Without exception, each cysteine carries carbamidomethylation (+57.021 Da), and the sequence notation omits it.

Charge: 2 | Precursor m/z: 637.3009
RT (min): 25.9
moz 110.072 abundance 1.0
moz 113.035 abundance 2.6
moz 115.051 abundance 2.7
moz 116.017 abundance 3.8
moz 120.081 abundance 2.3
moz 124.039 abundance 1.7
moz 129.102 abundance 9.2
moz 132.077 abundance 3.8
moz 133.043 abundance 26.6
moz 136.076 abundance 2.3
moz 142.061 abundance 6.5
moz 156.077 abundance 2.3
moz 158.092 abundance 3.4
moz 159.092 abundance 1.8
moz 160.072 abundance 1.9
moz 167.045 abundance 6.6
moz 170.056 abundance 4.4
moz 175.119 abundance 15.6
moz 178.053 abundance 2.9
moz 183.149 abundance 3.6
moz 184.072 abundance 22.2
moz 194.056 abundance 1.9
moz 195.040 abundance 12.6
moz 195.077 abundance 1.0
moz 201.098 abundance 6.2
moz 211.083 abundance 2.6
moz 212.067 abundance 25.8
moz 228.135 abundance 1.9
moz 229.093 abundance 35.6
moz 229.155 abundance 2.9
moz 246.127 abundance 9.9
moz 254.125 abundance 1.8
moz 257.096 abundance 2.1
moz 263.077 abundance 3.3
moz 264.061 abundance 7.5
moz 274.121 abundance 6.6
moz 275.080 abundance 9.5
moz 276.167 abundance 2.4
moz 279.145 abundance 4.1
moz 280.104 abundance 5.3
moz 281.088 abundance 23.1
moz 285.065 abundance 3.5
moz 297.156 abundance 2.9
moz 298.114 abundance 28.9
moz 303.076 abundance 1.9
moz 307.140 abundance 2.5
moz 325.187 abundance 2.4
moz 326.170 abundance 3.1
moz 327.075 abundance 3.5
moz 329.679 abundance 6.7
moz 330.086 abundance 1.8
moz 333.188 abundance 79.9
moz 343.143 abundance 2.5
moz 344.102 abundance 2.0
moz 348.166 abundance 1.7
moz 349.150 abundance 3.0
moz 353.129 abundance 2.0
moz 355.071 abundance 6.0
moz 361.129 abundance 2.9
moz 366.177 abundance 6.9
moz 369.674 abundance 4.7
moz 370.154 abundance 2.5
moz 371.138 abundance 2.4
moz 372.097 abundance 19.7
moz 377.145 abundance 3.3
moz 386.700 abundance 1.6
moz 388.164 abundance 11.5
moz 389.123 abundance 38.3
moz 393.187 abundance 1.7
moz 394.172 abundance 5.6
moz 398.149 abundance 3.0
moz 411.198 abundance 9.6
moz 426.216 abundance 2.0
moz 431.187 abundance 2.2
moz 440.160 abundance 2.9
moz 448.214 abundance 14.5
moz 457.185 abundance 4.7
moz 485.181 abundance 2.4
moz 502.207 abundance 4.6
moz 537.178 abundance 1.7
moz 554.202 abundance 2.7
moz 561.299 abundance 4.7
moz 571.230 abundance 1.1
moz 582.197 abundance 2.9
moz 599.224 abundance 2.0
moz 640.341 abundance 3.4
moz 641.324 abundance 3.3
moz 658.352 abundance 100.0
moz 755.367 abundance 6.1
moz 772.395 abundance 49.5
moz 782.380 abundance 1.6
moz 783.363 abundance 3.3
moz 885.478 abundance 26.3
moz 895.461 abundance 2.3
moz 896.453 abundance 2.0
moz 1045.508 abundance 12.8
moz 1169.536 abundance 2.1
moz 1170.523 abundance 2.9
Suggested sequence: NNCLNPIDGTR [confident]
Modifications: only the fixed ones
Precursor mass error: -0.7 ppm
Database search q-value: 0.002
Measured neutral mass: 1272.587 Da
Order taken from the database: none
Explained peaks: 175.119 is y1, 276.167 is y2, 333.188 is y3, 448.214 is y4, 561.299 is y5, 658.352 is y6, 329.679 is y6^2, 772.395 is y7, 386.700 is y7^2, 885.478 is y8, 1045.508 is y9, 229.093 is b2, 389.123 is b3, 502.207 is b4, 158.092 is y1-17, 431.187 is y4-17, 640.341 is y6-18, 641.324 is y6-17, 755.367 is y7-17, 211.083 is b2-18, 212.067 is b2-17, 372.097 is b3-17, 485.181 is b4-17, 599.224 is b5-17, 201.098 is a2, 361.129 is a3, 228.135 is internal-LN, 246.127 is internal-CL-28, 274.121 is internal-CL, 275.080 is internal-NC, 325.187 is internal-LNP, 326.170 is internal-PID, 388.164 is internal-NCL, 133.043 is imm. C(cam)

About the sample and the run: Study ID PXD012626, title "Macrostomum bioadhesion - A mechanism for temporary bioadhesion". Sampled organism(s): Macrostomum lignano. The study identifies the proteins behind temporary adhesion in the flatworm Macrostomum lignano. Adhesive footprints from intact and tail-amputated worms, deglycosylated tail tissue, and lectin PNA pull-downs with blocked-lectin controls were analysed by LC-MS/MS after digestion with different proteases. Conditions of this sample: strain: DV1; material: adhesive footprints. The sample was digested using chymotrypsin. Instrument used: Q Exactive. Fragmentation used: HCD.